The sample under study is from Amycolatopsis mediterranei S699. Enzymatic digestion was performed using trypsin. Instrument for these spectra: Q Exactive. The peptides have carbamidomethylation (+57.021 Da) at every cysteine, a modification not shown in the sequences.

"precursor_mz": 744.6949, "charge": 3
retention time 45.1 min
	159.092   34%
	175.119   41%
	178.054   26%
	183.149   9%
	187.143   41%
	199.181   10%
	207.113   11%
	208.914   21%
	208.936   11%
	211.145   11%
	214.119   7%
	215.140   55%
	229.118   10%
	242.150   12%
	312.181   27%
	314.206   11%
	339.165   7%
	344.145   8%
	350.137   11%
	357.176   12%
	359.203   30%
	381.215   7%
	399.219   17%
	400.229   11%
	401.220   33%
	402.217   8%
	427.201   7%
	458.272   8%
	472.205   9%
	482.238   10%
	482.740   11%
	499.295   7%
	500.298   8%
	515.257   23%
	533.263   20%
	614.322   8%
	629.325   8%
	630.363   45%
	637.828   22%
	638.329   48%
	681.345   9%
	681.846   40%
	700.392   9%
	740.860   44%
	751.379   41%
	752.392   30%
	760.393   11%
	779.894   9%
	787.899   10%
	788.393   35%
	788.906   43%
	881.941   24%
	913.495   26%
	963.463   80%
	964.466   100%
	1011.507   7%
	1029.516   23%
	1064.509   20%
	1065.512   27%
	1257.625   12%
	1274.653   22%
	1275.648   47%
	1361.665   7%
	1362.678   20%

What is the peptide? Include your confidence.
AGIDDWGGVSPLTPDHVNPER (99%)

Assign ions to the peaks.
y(1) = 175.119; y(3) = 401.220; y(4) = 515.257; y(5) = 614.322; y(6) = 751.379; y(8) = 963.463; y(8)^2 = 482.238; y(9) = 1064.509; y(11) = 1274.653; y(11)^2 = 637.828; y(12) = 1361.665; y(12)^2 = 681.345; y(15)^2 = 787.899; b(3) = 242.150; b(4) = 357.176; b(5) = 472.205; y(11)-17 = 1257.625; y(11)-17^2 = 629.325; b(4)-18 = 339.165; internal GGV = 214.119; internal IDD = 344.145; immonium W = 159.092; y(8)^2 isotope = 482.740